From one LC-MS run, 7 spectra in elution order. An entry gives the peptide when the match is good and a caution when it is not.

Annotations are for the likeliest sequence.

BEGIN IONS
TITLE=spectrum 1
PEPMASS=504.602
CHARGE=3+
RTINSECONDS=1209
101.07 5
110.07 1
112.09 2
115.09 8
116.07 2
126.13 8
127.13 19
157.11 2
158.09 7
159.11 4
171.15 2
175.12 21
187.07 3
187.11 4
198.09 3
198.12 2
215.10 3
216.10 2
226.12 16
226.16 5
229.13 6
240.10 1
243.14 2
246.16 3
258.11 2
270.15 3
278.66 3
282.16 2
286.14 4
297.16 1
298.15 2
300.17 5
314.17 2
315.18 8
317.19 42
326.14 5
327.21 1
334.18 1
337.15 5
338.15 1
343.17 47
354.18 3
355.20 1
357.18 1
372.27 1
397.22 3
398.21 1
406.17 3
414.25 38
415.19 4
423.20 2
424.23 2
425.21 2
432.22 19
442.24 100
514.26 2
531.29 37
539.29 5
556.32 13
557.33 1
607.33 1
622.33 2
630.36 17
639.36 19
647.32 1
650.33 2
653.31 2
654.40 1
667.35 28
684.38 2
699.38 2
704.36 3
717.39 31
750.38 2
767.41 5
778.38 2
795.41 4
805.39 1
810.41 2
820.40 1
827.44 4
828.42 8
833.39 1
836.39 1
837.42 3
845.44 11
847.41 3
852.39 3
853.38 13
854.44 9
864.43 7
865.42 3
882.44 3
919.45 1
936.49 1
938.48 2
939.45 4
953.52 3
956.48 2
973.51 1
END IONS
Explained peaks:
mz,ion
175.12,y1
246.16,y2
317.19,y3
432.22,y4
531.29,y5
630.36,y6
717.39,y7
845.44,y8
973.51,y9
343.17,b3
442.24,b4
539.29,b5
270.15,b5(2+)
667.35,b6
334.18,b6(2+)
795.41,b7
398.21,b7(2+)
882.44,b8
157.11,y1-18
158.09,y1-17
229.13,y2-17
300.17,y3-17
415.19,y4-17
514.26,y5-17
699.38,y7-18
827.44,y8-18
828.42,y8-17
956.48,y9-17
326.14,b3-17
424.23,b4-18
425.21,b4-17
778.38,b7-17
864.43,b8-18
865.42,b8-17
315.18,a3
414.25,a4
639.36,a6
767.41,a7
854.44,a8
159.11,SV-28 internal
187.07,GE internal
187.11,SV internal
198.09,QS-18 internal
198.12,PQ-28 internal
215.10,VD internal
216.10,QS internal
226.12,PQ internal
258.11,DAA internal
286.14,GEV internal
314.17,VVD internal
354.18,PQQ internal
357.18,VDAA internal
101.07,immonium Q
112.09,immonium R-17
Candidate sequences:
* RGEVPQQSVVDAAR, 99%
Matched intensity: 80%

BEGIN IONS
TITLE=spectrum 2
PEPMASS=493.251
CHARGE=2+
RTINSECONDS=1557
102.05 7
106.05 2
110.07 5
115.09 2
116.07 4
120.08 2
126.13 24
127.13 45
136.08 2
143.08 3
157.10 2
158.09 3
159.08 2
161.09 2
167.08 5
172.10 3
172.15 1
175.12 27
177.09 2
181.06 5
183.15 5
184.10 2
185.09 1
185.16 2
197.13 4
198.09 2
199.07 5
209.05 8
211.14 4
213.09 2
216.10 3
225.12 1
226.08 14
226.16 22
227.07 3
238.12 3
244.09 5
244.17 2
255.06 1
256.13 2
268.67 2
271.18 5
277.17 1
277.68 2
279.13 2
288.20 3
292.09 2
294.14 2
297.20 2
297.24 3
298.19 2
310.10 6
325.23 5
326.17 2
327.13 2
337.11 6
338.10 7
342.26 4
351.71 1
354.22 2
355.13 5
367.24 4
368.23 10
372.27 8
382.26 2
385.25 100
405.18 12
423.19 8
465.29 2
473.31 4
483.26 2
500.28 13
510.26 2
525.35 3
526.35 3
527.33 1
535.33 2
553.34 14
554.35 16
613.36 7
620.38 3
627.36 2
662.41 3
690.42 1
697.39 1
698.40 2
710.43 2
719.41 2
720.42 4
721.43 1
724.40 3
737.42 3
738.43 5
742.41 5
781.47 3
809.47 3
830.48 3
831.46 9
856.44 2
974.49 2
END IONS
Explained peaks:
mz,ion
175.12,y1
288.20,y2
385.25,y3
500.28,y4
613.36,y5
742.41,y6
244.09,b2
158.09,y1-17
271.18,y2-17
367.24,y3-18
368.23,y3-17
483.26,y4-17
724.40,y6-18
226.08,b2-18
227.07,b2-17
355.13,b3-18
102.05,a1
216.10,a2
326.17,IDP internal
Candidate sequences:
* ENEIDPLR, 99%
Matched intensity: 38%

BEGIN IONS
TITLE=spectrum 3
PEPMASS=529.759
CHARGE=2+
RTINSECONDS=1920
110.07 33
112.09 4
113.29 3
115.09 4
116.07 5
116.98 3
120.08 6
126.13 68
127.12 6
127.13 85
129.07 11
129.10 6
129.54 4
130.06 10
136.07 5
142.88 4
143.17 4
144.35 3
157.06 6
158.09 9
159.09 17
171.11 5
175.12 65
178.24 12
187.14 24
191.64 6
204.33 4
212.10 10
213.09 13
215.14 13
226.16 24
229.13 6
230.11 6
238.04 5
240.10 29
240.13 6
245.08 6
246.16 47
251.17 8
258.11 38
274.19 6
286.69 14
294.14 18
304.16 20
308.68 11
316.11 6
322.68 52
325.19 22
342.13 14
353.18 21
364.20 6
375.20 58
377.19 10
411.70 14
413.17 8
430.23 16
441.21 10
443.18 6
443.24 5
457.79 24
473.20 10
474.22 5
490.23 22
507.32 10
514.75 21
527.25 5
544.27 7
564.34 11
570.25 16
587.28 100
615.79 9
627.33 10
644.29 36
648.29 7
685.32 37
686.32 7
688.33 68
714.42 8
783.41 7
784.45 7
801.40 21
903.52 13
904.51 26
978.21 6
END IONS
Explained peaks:
mz,ion
175.12,y1
304.16,y2
490.23,y4
587.28,y5
294.14,y5(2+)
688.33,y6
801.40,y7
258.11,b3
158.09,y1-17
473.20,y4-17
570.25,y5-17
240.10,b3-18
353.18,b4-18
115.09,a2
230.11,a3
316.11,EGE internal
413.17,PEGE internal
112.09,immonium R-17
Candidate sequences:
* AADLTPEGER, 90%
Matched intensity: 33%

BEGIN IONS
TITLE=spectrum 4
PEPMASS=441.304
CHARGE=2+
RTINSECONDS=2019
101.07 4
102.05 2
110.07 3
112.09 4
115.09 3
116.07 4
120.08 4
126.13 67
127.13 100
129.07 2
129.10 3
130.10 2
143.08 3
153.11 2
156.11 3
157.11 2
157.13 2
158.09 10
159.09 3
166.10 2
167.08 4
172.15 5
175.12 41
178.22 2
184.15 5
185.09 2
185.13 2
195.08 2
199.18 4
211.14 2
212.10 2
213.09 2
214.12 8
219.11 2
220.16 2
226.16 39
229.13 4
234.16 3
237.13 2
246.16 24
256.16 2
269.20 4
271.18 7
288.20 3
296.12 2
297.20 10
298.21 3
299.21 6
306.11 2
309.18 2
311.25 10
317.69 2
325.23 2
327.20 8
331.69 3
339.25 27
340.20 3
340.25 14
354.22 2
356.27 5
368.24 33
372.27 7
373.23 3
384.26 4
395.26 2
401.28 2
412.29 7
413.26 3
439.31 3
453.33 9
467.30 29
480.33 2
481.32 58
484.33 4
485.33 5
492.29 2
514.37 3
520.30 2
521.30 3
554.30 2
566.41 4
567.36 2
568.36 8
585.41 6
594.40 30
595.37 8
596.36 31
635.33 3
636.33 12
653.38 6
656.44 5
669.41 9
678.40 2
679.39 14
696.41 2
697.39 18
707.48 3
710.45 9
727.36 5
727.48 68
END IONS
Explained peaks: no assignments
Candidate sequences: not identified

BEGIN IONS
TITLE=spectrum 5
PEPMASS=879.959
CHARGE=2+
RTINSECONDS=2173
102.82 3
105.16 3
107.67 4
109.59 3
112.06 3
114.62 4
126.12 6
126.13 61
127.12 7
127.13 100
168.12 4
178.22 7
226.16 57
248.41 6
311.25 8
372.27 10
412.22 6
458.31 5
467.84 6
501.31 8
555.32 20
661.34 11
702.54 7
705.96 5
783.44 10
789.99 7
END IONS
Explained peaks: no assignments
Candidate sequences: none found

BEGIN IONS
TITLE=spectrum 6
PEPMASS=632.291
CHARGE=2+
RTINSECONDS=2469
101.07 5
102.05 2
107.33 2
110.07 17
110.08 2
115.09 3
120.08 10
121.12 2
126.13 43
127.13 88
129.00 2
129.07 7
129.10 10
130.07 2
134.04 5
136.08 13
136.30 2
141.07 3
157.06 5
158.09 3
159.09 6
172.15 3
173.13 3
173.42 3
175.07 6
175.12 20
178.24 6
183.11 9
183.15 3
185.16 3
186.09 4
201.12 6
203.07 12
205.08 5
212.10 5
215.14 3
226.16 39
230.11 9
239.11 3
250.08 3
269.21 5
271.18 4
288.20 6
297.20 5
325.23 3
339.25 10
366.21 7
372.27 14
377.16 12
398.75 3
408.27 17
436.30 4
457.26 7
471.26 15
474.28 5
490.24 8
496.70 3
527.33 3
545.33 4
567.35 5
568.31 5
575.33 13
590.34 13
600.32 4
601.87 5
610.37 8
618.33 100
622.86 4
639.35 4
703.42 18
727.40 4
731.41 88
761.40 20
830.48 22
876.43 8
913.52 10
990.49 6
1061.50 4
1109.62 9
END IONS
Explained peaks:
mz,ion
175.12,y1
288.20,y2
474.28,y3
575.33,y4
761.40,y5
876.43,y6
990.49,y7
1061.50,y8
203.07,b2
158.09,y1-17
271.18,y2-17
457.26,y3-17
175.07,a2
159.09,immonium W
Candidate sequences:
* SDANDWTWIR, 90%
Matched intensity: 14%

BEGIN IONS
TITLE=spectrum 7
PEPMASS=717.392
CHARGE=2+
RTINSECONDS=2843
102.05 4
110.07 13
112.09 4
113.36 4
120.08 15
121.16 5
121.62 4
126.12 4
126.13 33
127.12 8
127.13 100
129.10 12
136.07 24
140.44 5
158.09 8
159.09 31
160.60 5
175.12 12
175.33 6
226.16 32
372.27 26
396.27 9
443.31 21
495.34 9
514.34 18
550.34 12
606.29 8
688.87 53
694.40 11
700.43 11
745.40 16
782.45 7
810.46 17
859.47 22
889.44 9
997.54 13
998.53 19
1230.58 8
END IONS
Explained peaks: no assignments
Candidate sequences: no reliable match

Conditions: Source species: Actinosynnema pretiosum. Mycelial lysate incubated with probe, UV 365 nm crosslinking, click to biotin-azide, streptavidin enrichment, on-bead trypsin digestion, TMT 126 (dead-YNE) / 127 (QG-YNE) labelling; nanoLC PepMap C18, Orbitrap Fusion Lumos. Peptides were produced with trypsin as the protease. The mass spectrometer used was Orbitrap Fusion Lumos, with HCD as the fragmentation method.